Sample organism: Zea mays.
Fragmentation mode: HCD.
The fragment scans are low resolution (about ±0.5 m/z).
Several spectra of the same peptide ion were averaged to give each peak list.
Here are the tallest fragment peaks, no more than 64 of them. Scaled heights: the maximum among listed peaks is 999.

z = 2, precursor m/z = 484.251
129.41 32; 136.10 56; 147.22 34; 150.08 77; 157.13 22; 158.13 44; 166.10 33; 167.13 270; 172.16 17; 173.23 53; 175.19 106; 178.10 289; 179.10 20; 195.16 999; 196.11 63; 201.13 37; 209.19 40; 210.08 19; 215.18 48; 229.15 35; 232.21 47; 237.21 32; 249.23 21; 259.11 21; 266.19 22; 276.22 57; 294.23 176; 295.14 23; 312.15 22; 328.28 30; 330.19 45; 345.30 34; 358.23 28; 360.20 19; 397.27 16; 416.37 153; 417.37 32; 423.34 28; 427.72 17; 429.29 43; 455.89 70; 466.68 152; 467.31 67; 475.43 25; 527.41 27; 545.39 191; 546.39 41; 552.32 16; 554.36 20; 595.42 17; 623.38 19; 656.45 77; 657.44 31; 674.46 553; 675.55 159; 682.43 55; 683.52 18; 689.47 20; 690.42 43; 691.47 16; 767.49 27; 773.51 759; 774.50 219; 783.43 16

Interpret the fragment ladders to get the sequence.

The precursor has m/z 484.251 and charge 2+, which gives a neutral mass of 966.487 Da.

y ladder, starting at 19.018 for water plus a proton, read from the C-terminus:
y1 175.19: +156.17 = R
y2 232.21: +57.02 = G
y3 345.30: +113.09 = L/I
y4 416.37: +71.07 = A
y5 545.39: +129.02 = E
y6 674.46: +129.07 = E
y7 773.51: +99.05 = V
Intact peptide (MH+) less the final y ion: 193.98 = possibly G + H, or P + P

b ions read from the N-terminal end; the starting point is a proton (1.007):
b2 195.16: +194.15 = possibly G + H, or P + P
b3 294.23: +99.07 = V
b4 423.34: +129.11 = E
b5 552.32: +128.98 = E
b6 623.38: +71.06 = A
Whole peptide (MH+, less water) minus the last b ion: 326.10 = a mass that would fit Y + Y

The steps fix {194.15}VEEALGR, where a mass stands for residues that they leave open. L is written for L/I.

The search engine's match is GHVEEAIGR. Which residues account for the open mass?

194.15 Da is GH, whose residues add up to 194.080.
Calculated mass 966.488 Da; observed 966.487 Da.

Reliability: almost certain, 99%
Peak labels:
157.13	y1-H2O
158.13	y1-NH3
167.13	a2
175.19	y1
178.10	b2-NH3
195.16	b2
215.18	y2-NH3
232.21	y2
266.19	a3
276.22	b3-H2O
294.23	b3
328.28	y3-NH3
345.30	y3
416.37	y4
417.37	y4 M+1
423.34	b4
527.41	y5-H2O
545.39	y5
546.39	y5 M+1
552.32	b5
623.38	b6
656.45	y6-H2O
674.46	y6
675.55	y6 M+1
773.51	y7
774.50	y7 M+1